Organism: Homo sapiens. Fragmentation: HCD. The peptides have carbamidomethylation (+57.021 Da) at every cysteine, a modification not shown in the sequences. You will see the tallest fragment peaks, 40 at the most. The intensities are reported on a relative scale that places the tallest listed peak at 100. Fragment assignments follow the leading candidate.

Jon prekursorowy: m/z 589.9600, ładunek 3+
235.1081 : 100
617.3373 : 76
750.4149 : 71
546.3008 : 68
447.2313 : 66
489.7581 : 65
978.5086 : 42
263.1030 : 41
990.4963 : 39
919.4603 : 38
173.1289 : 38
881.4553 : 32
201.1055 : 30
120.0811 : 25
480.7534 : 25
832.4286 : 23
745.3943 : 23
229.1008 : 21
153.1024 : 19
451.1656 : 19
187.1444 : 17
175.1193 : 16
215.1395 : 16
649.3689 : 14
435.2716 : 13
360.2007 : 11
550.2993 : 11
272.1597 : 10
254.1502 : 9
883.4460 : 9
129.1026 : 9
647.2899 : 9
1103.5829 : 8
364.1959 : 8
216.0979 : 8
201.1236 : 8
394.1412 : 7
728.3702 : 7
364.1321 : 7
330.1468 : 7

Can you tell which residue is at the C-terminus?
Residue: arginine (R).

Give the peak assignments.
175.1193 → y1 +R
360.2007 → y3 +NA
447.2313 → y4 +S
546.3008 → y5 +V
617.3373 → y6 +A
745.3943 → y7 +Q
832.4286 → y8 +S
919.4603 → y9 +S
990.4963 → y10 +A
1103.5829 → y11 +L
263.1030 → b2 +DF
394.1412 → b3 +M
451.1656 → b4 +G
728.3702 → y7-17
364.1959 → y7-18^2
647.2899 → b6-18
235.1081 → a2
187.1444 → internal-IT-28
215.1395 → internal-IT
216.0979 → internal-SQ
254.1502 → internal-GIT-18
272.1597 → internal-GIT
120.0811 → Imm-F

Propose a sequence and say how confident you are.
DFMGITLASSQAVSNAR [0.90]

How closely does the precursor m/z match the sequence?
The mass error is -2.2 ppm, as the calculated m/z is 589.9613.